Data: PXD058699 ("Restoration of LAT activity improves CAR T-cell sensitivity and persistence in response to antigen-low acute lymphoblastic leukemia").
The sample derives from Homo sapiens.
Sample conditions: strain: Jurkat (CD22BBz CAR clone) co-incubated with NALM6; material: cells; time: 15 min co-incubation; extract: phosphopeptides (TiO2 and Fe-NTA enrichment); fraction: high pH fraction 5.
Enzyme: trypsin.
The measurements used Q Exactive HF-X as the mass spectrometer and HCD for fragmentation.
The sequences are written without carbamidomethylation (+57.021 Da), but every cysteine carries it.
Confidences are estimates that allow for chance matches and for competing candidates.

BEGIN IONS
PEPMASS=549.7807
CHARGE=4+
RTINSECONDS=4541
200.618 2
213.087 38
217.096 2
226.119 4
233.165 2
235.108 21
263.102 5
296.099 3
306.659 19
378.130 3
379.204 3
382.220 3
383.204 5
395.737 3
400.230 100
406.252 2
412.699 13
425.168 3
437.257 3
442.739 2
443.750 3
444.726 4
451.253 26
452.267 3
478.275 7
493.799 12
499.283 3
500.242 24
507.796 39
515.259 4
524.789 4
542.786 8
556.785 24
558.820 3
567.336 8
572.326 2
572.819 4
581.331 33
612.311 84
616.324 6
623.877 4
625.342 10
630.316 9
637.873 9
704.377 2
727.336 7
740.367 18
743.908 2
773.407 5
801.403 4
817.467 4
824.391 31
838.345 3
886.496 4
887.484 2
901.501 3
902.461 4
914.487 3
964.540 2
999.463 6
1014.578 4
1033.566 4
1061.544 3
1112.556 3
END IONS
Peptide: KS[Phospho]PRPAGPQLFLPDPDPQR, 99%
Modifications: phosphorylation on S2 | Elemental formula: C95H151N28O30P | Calculated mass: 2195.0889 Da | Precursor mass error: +2.2 ppm | Explained intensity: 73% | Cleavages seen: 9 of 18 | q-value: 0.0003 | Taxon: Homo sapiens | Observed mass: 2195.094 Da
What each peak is: y3 (400.230), y3++ (200.618), y4 (515.259), y5 (612.311), y5++ (306.659), y6 (727.336), y7 (824.391), y7++ (412.699), b2 (296.099), b9 (999.463), b9++ (500.242), b10 (1112.556), b10++ (556.785), b11++ (630.316), y3-H2O (382.220), y3-NH3 (383.204), b9-H3PO4 (901.501), b9-H3PO4++ (451.253), b10-H3PO4 (1014.578), b10-H3PO4++ (507.796), b11-H3PO4++ (581.331), b12-H3PO4++ (637.873), b14-H3PO4++ (743.908), PD internal (213.087), PQ internal (226.119), PDPD internal (425.168)